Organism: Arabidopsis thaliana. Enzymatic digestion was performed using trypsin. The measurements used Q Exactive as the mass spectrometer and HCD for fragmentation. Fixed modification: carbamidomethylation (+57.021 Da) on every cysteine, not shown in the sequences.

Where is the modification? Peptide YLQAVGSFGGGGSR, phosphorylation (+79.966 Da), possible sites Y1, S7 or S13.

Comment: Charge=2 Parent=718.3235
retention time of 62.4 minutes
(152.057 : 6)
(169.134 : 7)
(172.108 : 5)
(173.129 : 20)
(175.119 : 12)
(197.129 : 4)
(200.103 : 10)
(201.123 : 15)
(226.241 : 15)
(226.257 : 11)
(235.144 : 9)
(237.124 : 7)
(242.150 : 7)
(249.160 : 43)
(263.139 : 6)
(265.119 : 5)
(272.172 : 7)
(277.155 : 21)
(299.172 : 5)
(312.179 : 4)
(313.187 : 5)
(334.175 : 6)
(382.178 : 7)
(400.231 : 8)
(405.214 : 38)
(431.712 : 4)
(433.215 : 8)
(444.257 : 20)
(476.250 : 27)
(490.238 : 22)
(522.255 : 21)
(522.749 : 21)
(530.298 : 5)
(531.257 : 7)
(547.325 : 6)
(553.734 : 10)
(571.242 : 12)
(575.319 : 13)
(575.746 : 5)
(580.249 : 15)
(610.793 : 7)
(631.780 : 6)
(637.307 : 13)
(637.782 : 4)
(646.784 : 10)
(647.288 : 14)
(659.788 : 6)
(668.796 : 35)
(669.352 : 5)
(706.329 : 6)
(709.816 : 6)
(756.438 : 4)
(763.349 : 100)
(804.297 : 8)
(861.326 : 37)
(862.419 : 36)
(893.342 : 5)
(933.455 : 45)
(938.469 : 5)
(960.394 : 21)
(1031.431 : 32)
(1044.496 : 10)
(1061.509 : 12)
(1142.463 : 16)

Looking at b3 at 405.214, y9 at 861.326 and y11 at 1031.431, the match is with S7, not with Y1. The fragment evidence, y5 at 433.215, y6 at 490.238 and y7 at 637.307, agrees with S7 but not with S13. The site is S7, that is, YLQAVGS(ph)FGGGGSR.

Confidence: 0.99
Identified fragments:
172.108  internal QA-CO
175.119  y1
200.103  internal QA
242.150  internal LQ
249.160  a2
277.155  b2
299.172  internal QAV
313.187  internal LQA
382.178  y9-H3PO4++
405.214  b3
431.712  y10-H3PO4++
433.215  y5
476.250  b4
490.238  y6
531.257  y12-H3PO4++
547.325  a5
571.242  y12-H2O++
575.319  b5
580.249  y12++
637.307  y7
706.329  y8-H3PO4
709.816  prec-NH3++
763.349  y9-H3PO4
804.297  y8
861.326  y9
862.419  y10-H3PO4
933.455  y11-H3PO4
960.394  y10
1031.431  y11
1061.509  y12-H3PO4
1142.463  y12-NH3